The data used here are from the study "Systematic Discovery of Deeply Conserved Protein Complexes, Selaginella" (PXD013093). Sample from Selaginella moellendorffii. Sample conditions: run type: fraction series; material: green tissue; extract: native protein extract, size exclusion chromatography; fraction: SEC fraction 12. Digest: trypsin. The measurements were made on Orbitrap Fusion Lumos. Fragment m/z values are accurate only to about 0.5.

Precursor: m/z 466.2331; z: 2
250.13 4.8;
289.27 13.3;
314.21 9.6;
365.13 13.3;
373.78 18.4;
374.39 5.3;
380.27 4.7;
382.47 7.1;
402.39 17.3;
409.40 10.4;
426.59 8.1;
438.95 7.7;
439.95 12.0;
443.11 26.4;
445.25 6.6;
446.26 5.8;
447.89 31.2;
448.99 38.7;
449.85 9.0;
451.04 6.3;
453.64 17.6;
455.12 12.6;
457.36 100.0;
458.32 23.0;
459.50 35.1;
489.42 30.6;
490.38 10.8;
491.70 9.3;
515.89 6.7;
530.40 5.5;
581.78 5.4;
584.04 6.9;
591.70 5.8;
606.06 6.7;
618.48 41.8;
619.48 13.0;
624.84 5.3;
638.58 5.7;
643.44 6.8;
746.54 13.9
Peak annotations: 457.36 -> prec-18(2+); 618.48 -> y5; 489.42 -> y4; 373.78 -> y6(2+); 402.39 -> y3; 746.54 -> y6; 289.27 -> y2; 619.48 -> y5 M+1; 490.38 -> y4 M+1; 409.40 -> y7(2+); 314.21 -> b4; 643.44 -> b7; 530.40 -> b6
Plausible peptides: {"GGAQESLNR": "99%"}
Molecular formula: C36H62N14O15
Share of listed intensity explained: 47%
Bond coverage: 6 of 8
Neutral mass: 930.452 Da